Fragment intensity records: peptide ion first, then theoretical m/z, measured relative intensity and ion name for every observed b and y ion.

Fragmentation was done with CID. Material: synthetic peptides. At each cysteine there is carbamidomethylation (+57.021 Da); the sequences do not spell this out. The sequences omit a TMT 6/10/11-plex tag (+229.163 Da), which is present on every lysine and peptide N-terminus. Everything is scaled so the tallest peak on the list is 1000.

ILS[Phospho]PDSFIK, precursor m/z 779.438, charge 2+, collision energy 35
-----
(343.254,120) b1
(376.276,140) y1
(456.338,120) b2
(489.360,70) y2
(623.337,30) b3
(636.428,70) y3
(723.460,560) y4
(835.416,250) b5
(838.487,20) y5
(922.448,10) b6
(935.540,1000) y6
(1102.538,40) y7
(1182.601,90) b8
(1215.622,60) y8
-----

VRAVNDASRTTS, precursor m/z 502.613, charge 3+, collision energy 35
-----
(243.174,40) b2^2+
(278.692,10) b3^2+
(328.226,10) b4^2+
(329.239,20) b1
(385.248,70) b5^2+
(426.196,10) y8^2+
(442.761,1000) b6^2+
(464.246,20) y4
(475.731,40) y9^2+
(478.280,40) b7^2+
(485.340,40) b2
(521.796,30) b8^2+
(551.278,60) y5
(622.315,370) y6
(737.342,50) y7
(851.385,30) y8
-----

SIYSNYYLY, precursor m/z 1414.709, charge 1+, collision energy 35
-----
(430.286,40) b2
(593.350,90) b3
(680.382,70) b4
(794.425,230) b5
(957.488,510) b6
(1120.551,880) b7
(1233.635,1000) b8
-----

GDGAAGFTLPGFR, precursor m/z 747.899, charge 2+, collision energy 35
-----
(287.192,60) b1
(322.187,10) y2
(379.209,20) y3
(402.219,750) b2
(459.240,530) b3
(476.262,460) y4
(530.277,250) b4
(589.346,110) y5
(601.314,220) b5
(658.336,150) b6
(690.393,120) y6
(805.404,170) b7
(837.462,60) y7
(894.483,240) y8
(906.452,310) b8
(965.520,220) y9
(1019.536,660) b9
(1036.557,100) y10
(1093.579,1000) y11
(1173.610,50) b11
(1208.606,60) y12
(1320.679,140) b12
-----

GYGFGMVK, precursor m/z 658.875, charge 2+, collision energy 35
-----
(287.192,320) b1
(332.207,10) y4^2+
(376.276,1000) y1
(434.252,20) y6^2+
(450.255,440) b2
(475.344,530) y2
(507.276,490) b3
(515.783,10) y7^2+
(606.385,190) y3
(654.345,20) b4
(663.406,290) y4
(711.366,350) b5
(810.474,370) y5
(842.407,790) b6
(867.496,950) y6
(941.475,720) b7
(1030.559,360) y7
-----